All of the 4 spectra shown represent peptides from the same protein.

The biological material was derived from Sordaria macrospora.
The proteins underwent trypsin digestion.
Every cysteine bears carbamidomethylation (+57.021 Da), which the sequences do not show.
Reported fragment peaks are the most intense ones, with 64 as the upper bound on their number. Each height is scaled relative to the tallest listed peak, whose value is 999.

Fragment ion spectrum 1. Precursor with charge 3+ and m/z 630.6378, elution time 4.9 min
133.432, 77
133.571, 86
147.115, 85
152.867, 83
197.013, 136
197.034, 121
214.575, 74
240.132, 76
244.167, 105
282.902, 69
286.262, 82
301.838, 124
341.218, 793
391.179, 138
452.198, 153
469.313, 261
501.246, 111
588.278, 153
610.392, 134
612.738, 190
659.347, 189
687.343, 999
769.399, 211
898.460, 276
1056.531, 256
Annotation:
y1 +K 147.12
y2 +P 244.17
y3 +P 341.22
y4 +K 469.31
y8 898.46
y10 +SA 1056.53
b4 501.25
b5 +S 588.28
b6 +V 687.34
b8-H2O++ 452.20
a6 659.35
What it could be:
1) QRTDSVM(+15.99)SAENADKPPK, 99%

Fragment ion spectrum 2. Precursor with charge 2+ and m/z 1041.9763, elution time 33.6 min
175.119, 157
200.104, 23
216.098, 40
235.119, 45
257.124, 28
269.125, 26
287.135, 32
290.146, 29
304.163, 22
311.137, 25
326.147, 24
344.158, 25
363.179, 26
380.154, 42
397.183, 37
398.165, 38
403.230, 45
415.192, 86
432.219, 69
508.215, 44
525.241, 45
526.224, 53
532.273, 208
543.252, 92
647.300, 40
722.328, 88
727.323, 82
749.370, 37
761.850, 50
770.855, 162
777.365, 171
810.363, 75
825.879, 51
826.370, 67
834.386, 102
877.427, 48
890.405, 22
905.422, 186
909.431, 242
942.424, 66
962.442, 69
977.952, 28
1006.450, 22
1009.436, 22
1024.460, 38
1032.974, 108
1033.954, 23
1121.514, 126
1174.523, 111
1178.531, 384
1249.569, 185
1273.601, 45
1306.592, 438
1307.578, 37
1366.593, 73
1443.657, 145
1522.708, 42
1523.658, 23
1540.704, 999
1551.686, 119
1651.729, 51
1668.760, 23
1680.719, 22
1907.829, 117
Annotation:
y1 +R 175.12
y2 +D 290.15
y3 +L 403.23
y4 +E 532.27
y5 +D 647.30
y6 +Y 810.36
y7 +V 909.43
y8 +D 1024.46
y9 +P 1121.51
y10 +G 1178.53
y11 +A 1249.57
y12 +G 1306.59
y13 +H 1443.66
y13++ 722.33
y14 +P 1540.70
y14++ 770.86
y15 +Q 1668.76
y17++ +SQ 942.42
y18++ +A 977.95
y19++ +G 1006.45
b3 +AGA 200.10
b4 +S 287.14
b5 +Q 415.19
b6 +Q 543.25
b8 +PH 777.37
b9 +G 834.39
b10 +A 905.42
b11 +G 962.44
b13 +PD 1174.52
b14 +V 1273.60
b16 +YD 1551.69
b17 +E 1680.72
y14-H2O++ 761.85
y15-NH3 1651.73
y15-H2O++ 825.88
y15-NH3++ 826.37
y16-NH3++ 890.41
b4-H2O 269.13
b5-H2O 397.18
b5-NH3 398.17
b6-H2O 525.24
b6-NH3 526.22
a8 749.37
a10 877.43
prec-H2O++ 1032.97
internal SQ 216.10
internal PH 235.12
internal QQ 257.12
internal SQQ-H2O 326.15
internal SQQ 344.16
internal QPH 363.18
What it could be:
1) AGASQQPHGAGPDVYDELDR, 99%

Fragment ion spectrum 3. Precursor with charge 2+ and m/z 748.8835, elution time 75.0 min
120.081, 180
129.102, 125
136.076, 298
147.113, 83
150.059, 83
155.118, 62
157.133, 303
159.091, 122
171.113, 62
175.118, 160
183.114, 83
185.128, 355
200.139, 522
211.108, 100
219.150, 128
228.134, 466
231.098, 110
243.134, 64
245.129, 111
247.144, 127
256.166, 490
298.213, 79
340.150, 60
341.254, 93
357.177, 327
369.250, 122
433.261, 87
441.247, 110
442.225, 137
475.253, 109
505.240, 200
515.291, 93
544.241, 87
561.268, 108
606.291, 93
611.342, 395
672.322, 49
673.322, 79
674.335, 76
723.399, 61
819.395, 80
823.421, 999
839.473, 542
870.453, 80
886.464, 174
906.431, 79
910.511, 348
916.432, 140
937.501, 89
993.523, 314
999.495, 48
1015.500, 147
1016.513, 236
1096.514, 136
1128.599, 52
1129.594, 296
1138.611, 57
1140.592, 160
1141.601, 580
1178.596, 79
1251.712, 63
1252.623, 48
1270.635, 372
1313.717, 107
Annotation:
y1 +R 175.12
y4 +WLH 611.34
y6 +PD 823.42
y8 +GI 993.52
y9 +F 1140.59
b2 +NL 228.13
b3 +E 357.18
b5 +FG 561.27
y10-NH3 1252.62
b2-NH3 211.11
b3-NH3 340.15
b5-NH3 544.24
a2 200.14
Imm-F 120.08
Imm-W 159.09
What it could be:
1) NLEFGIPDWLHR, 99%
Likely interfering peptide: AIALIEYSNYLVK, charge 2, m/z 748.92; its peaks: y1 147.11, b2 185.13, b3 256.17, b4 369.25, y6 723.40, y7 886.46, y9 1128.60

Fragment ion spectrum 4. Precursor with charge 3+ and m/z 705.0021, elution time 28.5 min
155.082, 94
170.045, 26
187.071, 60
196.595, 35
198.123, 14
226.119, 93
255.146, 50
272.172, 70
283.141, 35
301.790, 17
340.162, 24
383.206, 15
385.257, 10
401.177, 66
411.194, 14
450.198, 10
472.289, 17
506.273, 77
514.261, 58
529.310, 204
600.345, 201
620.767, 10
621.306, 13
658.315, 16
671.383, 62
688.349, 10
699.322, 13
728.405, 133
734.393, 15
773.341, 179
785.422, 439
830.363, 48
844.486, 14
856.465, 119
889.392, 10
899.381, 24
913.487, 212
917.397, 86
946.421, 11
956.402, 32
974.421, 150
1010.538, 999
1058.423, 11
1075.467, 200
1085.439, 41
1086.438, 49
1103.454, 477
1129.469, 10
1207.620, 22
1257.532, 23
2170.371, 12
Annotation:
y2 +PR 272.17
y3 +L 385.26
y4 +S 472.29
y5 +G 529.31
y6 +A 600.35
y7 +A 671.38
y8 +G 728.41
y9 +G 785.42
y10 +A 856.47
y11 +G 913.49
y12 +P 1010.54
b3 +RED 401.18
b4 +L 514.26
b6 +SG 658.32
b7 +D 773.34
b8 +G 830.36
b9 +S 917.40
b10 +G 974.42
b11 +E 1103.45
b13 +PG 1257.53
y2-NH3 255.15
b9-H2O 899.38
b9-H2O++ 450.20
b10-H2O 956.40
b11-H2O 1085.44
b11-NH3 1086.44
a10 946.42
a11 1075.47
prec-NH3+++ 699.32
internal PG 155.08
internal GE 187.07
internal PGA 226.12
internal PGAG 283.14
internal PGAGG 340.16
What it could be:
1) REDLSGDGSGEPGAGGAAGSLPR, 99%

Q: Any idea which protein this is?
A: Uncharacterized protein (SMACR_07382, A0A8S8ZNN9).

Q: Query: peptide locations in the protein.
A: NLEFGIPDWLHR (6-17), QRTDSVMSAENADKPPK (121-137), AGASQQPHGAGPDVYDELDR (269-288), REDLSGDGSGEPGAGGAAGSLPR (337-359).

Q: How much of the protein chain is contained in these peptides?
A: Together they cover 72 out of 481 residues (15%).